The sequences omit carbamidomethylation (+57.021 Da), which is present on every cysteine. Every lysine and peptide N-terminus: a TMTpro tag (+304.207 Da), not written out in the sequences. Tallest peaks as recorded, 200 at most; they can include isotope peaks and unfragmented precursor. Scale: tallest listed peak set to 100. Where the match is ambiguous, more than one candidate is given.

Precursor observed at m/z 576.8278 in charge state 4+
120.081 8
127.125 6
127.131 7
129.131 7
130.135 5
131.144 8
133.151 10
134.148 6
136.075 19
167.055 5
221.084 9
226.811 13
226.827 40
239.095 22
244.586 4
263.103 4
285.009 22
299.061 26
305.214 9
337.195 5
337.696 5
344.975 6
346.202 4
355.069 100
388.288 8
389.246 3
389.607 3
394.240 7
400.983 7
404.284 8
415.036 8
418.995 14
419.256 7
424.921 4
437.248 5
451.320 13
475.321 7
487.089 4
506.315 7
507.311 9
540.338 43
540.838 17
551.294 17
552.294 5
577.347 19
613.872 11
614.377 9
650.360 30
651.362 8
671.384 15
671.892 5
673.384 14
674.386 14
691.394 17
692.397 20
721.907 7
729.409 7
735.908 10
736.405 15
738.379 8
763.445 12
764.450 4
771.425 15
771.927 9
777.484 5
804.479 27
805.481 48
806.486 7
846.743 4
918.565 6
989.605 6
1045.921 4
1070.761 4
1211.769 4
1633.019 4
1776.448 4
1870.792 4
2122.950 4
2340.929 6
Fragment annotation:
* 437.248 = y3 +YVR
* 551.294 = y4 +N
* 650.360 = y5 +V
* 763.445 = y6 +I
* 404.284 = b1 +V
* 475.321 = b2 +A
* 540.338 = b5²⁺ +GDK
* 613.872 = b6²⁺ +F
* 671.384 = b7²⁺ +D
* 735.908 = b8²⁺ +E
* 771.425 = b9²⁺ +A
* 120.081 = imm F
* 136.075 = imm Y
* 305.214 = whole tag
* 127.125 = reporter
* 127.131 = reporter
* 129.131 = reporter
* 130.135 = reporter
* 131.144 = reporter
* 133.151 = reporter
* 134.148 = reporter
* 540.838 = b5²⁺ 13C
* 552.294 = y4 13C
* 614.377 = b6²⁺ 13C
* 651.362 = y5 13C
* 671.892 = b7²⁺ 13C
* 736.405 = b8²⁺ 13C
* 764.450 = y6 13C
* 771.927 = b9²⁺ 13C
Plausible peptides:
#1 VAGDKFDEAIVNYVR | 0.99
Modifications: only the fixed ones; Monoisotopic mass: 2303.2771 Da; Explained intensity: 35%; From protein: Cell shape-determining protein MreB (mreB, Q6MR84); Observed mass: 2303.282 Da; Order not shown by the fragments: G3-K5, Y13-R15

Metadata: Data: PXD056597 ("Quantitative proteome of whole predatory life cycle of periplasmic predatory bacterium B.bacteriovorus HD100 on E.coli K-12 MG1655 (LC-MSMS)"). Species sampled: Bdellovibrio bacteriovorus HD100. The protease here was trypsin. MS/MS acquired on Orbitrap Fusion Lumos.